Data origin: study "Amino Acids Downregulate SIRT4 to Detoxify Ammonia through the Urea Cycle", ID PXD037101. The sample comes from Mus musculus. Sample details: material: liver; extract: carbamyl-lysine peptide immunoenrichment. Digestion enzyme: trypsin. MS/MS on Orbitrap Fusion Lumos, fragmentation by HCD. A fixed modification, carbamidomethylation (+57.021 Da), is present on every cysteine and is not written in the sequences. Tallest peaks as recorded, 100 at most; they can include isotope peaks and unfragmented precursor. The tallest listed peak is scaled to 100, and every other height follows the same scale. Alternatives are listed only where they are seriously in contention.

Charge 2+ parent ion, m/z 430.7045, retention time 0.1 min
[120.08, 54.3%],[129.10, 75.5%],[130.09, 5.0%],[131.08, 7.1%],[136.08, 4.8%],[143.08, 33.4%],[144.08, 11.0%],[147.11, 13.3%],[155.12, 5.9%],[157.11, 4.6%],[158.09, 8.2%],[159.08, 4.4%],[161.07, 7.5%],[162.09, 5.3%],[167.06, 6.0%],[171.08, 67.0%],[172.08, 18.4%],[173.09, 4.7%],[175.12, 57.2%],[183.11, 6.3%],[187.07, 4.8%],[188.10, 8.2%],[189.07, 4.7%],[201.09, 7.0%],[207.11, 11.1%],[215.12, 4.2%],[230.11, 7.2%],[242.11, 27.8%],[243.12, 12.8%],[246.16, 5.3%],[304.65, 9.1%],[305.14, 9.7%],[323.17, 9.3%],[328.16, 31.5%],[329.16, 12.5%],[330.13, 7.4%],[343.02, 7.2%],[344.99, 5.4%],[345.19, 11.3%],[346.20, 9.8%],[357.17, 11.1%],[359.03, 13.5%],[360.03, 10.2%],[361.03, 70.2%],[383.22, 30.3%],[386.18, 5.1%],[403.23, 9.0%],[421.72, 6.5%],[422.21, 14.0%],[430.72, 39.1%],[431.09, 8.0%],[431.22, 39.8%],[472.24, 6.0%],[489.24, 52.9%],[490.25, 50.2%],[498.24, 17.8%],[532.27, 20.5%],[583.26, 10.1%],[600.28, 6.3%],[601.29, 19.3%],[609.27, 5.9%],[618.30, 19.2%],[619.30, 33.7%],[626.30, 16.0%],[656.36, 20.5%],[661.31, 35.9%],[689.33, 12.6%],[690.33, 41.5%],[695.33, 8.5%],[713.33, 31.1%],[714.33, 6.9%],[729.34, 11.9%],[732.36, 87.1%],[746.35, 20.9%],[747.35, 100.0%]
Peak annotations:
175.12,y1
246.16,y2
383.22,y3
498.24,y4
626.30,y5
713.33,y6
357.17,y6++
157.11,y1-H2O
158.09,y1-NH3
609.27,y5-NH3
304.65,y5-H2O++
305.14,y5-NH3++
207.11,a2
120.08,imm F
714.33,y6 13C
Candidates, best first:
1. FSQDHAR (0.99)
Mass error: +0.9 ppm | Explained intensity: 19% | Cleavages seen: 6 of 6 | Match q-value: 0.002 | Protein match: DnaJ heat shock protein family (Hsp40) member C13 (Dnajc13, D4AFX7) | Protein's organism: Mus musculus